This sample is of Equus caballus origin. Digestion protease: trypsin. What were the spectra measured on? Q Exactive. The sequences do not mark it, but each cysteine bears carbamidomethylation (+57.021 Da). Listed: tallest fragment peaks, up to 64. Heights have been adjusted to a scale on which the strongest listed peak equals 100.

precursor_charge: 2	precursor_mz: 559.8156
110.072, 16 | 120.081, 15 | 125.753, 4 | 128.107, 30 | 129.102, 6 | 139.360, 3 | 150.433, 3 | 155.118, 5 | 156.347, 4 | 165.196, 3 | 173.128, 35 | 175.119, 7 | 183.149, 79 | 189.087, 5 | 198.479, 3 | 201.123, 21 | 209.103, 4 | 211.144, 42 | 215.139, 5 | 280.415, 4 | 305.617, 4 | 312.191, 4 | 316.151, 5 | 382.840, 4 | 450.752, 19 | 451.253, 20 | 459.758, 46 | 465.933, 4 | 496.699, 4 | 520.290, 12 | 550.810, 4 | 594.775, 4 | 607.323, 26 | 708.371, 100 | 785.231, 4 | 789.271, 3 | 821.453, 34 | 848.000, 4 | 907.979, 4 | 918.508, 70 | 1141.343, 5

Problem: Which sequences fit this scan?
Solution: VTPLTSMTIR - 99%

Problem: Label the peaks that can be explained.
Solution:
| m/z | ion |
|---|---|
| 173.128 | a2 |
| 175.119 | y1 |
| 183.149 | int PL-CO |
| 189.087 | int TS |
| 201.123 | b2 |
| 211.144 | int PL |
| 215.139 | int LT |
| 312.191 | int TPL |
| 450.752 | y8-H2O++ |
| 451.253 | y8-H2O++ iso1 |
| 459.758 | y8++ |
| 520.290 | y4 |
| 550.810 | p-H2O++ |
| 607.323 | y5 |
| 708.371 | y6 |
| 821.453 | y7 |
| 918.508 | y8 |

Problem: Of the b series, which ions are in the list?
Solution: b2.

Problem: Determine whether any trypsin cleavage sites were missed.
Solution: Zero missed sites.